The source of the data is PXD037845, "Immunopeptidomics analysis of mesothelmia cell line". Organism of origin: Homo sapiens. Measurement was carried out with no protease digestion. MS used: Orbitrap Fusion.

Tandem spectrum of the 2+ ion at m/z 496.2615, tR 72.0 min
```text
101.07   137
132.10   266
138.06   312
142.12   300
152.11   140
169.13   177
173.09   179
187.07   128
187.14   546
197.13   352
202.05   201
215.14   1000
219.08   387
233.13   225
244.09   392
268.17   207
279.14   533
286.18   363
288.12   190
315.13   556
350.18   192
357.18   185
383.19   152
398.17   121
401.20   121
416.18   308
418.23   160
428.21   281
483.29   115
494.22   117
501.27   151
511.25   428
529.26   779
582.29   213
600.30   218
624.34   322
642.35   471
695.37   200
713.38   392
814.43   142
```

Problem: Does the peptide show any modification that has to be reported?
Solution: Yes. On the peptide: oxidation on M8.

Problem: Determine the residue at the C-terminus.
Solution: Leucine or isoleucine, i.e. L/I.

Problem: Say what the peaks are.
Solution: {"132.10": "y1 +L", "279.14": "y2 +M[Oxidation]", "350.18": "y3 +A", "215.14": "b2 +LT", "286.18": "b3 +A", "401.20": "b4 +D", "529.26": "b5 +Q", "642.35": "b6 +I", "713.38": "b7 +A", "814.43": "y8-CH4SO", "197.13": "b2-H2O", "268.17": "b3-H2O", "383.19": "b4-H2O", "511.25": "b5-H2O", "624.34": "b6-H2O", "695.37": "b7-H2O", "187.14": "a2", "501.27": "a5", "173.09": "int TA", "187.07": "int AD", "219.08": "int AM[Oxidation]", "244.09": "int DQ", "288.12": "int TAD", "315.13": "int ADQ", "357.18": "int DQI", "416.18": "int TADQ", "428.21": "int ADQI", "101.07": "imm Q"}

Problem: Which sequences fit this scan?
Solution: LTADQIAM[Oxidation]L (confidence 99%)

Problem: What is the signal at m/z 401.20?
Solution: The ion b4 accounts for m/z 401.20: the first 4 residues (LTAD), charge 1+.

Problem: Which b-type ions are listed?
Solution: b2, b3, b4, b5, b6 and b7.

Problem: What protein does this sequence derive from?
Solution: Cleavage stimulation factor subunit 2 (CSTF2, P33240), residues 547 to 555 (shared; other genes: 1).